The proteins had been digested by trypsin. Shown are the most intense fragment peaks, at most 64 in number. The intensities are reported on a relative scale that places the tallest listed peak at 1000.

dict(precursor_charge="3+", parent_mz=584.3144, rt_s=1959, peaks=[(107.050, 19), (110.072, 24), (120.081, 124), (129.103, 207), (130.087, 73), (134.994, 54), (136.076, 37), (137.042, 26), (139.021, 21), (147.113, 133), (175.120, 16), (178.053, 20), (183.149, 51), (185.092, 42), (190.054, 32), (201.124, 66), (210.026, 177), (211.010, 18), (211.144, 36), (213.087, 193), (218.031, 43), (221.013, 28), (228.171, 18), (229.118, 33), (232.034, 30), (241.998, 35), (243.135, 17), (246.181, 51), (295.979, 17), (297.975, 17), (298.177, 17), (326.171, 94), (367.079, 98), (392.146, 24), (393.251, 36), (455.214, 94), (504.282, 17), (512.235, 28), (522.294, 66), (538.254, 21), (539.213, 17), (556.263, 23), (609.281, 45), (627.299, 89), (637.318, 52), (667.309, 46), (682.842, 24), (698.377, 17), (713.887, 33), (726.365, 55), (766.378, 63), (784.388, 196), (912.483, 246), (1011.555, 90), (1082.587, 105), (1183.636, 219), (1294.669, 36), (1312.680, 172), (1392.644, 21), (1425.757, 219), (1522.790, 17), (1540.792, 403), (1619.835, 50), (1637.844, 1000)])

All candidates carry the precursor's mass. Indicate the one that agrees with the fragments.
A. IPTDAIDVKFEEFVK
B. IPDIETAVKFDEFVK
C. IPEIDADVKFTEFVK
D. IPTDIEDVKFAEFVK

B (IPDIETAVKFDEFVK).

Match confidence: 0.99
Peak identities: [(1637.84, "y14"), (1540.79, "y13"), (912.48, "y7"), (1183.64, "y10"), (1425.76, "y12"), (129.10, "y1-H2O"), (784.39, "y6"), (213.09, "PD internal"), (1312.68, "y11"), (147.11, "y1"), (120.08, "imm(F)"), (1082.59, "y9"), (455.21, "PDIE internal"), (326.17, "b3"), (1011.56, "y8"), (627.30, "PDIETA internal"), (130.09, "y1-NH3"), (201.12, "DI-CO internal"), (522.29, "y4"), (766.38, "y6-H2O"), (637.32, "y5"), (246.18, "y2"), (183.15, "a2"), (1619.84, "y14-H2O"), (185.09, "PD-CO internal"), (211.14, "b2"), (1294.67, "y11-H2O"), (393.25, "y3"), (229.12, "DI internal"), (392.15, "FDE internal"), (556.26, "PDIET internal"), (228.17, "y2-H2O"), (504.28, "y4-H2O"), (298.18, "a3"), (243.14, "IE internal"), (1522.79, "y13-H2O"), (539.21, "FDEF internal")]